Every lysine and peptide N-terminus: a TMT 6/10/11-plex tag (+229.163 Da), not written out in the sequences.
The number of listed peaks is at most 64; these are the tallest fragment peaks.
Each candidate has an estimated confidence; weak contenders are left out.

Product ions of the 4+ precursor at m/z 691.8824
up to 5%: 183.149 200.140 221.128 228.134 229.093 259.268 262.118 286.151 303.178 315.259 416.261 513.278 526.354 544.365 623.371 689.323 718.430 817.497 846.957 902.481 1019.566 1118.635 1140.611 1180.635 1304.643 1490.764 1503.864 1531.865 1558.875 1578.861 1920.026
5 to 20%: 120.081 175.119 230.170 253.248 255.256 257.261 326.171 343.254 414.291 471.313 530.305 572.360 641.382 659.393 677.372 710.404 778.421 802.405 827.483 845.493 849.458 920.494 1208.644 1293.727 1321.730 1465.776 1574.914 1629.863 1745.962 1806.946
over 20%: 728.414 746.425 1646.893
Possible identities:
* LAGTSSVINNLPLDVVAATFNLQR and a sodium ion in place of a proton (+21.982 Da), position not fixed by the fragments [0.90]
Assignments: 175.119 = y1; 303.178 = y2; 416.261 = y3; 530.305 = y4; 677.372 = y5; 778.421 = y6; 849.458 = y7; 920.494 = y8; 1019.566 = y9; 1118.635 = y10; 1465.776 = y13; 1578.861 = y14; 846.957 = y15(2+); 1806.946 = y16; 1920.026 = y17; 343.254 = b1; 414.291 = b2; 471.313 = b3; 572.360 = b4; 659.393 = b5; 746.425 = b6; 845.493 = b7; 1646.893 = b14; 1745.962 = b15; 286.151 = y2-17; 513.278 = y4-17; 902.481 = y8-18; 641.382 = b5-18; 728.414 = b6-18; 827.483 = b7-18; 1629.863 = b14-17; 315.259 = a1; 544.365 = a4; 718.430 = a6; 817.497 = a7; 200.140 = IN-28 internal; 228.134 = IN internal; 229.093 = NN internal; 262.118 = FN internal; 120.081 = imm. F; 230.170 = cleaved tag

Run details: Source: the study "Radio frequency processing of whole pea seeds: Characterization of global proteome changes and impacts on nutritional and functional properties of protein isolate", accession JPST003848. The sample comes from Lathyrus oleraceus subsp. oleraceus. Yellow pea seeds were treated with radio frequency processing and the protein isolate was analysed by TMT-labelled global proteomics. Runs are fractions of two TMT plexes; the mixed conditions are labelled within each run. The sample: material: seed protein isolate. For digestion, trypsin was used. Which instrument? Q Exactive.